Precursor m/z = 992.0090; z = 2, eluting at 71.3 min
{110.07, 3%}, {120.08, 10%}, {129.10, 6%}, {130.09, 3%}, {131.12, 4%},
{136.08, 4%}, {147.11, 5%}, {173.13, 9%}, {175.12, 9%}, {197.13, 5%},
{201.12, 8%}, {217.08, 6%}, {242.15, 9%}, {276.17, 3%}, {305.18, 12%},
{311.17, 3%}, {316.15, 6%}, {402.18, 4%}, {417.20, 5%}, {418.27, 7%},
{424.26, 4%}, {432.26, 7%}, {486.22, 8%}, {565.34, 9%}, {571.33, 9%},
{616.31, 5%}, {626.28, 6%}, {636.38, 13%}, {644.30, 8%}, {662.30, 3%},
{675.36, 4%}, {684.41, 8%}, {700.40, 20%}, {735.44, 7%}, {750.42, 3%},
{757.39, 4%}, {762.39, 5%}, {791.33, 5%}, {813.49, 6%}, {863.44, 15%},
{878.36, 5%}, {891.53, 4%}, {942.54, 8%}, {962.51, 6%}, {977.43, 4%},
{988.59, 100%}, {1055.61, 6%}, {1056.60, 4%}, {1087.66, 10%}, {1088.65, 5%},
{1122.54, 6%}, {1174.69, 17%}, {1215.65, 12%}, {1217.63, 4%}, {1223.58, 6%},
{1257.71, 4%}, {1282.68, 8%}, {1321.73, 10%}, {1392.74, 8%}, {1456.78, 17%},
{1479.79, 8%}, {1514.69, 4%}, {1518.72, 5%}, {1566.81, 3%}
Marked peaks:
y10 988.59
y12 1174.69
y6 636.38
y3 305.18
y13 1321.73
imm. F 120.08
y11 1087.66
a2 173.13
int. PGVVAF 571.33
y5 565.34
b2 201.12
b7-H2O 644.30
b5-H2O 486.22
y15 1479.79
y7 735.44
y4 418.27
b3 316.15
int. DT 217.08
y1-H2O 129.10
y1 147.11
b9-H2O 878.36
b4 417.20
b8-H2O 791.33
int. VP 197.13
int. PGVVA 424.26
b10-H2O 977.43
y9 891.53
b7 662.30
y16 1566.81
y1-NH3 130.09
Match: SIDTSSAM[Oxidation]SVPGVVAFISAK
Conf.: 99%
PTMs: oxidation on M8; Chemical formula: C86H143N21O30S; Calculated monoisotopic mass: 1982.0030 Da; Mass error: +0.2 ppm; Backbone bonds with an ion: 15 of 19; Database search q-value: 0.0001; Protein match: Xanthine dehydrogenase/oxidase (xdh, E7F022); Residues: 639-658; Organism: Danio rerio; Precursor neutral mass: 1982.003 Da

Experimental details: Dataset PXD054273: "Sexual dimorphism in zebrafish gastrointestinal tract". The sample under study is from Danio rerio. Sample details: material: gastrointestinal tract. The proteins had been digested by trypsin. Acquired on Q Exactive HF with HCD.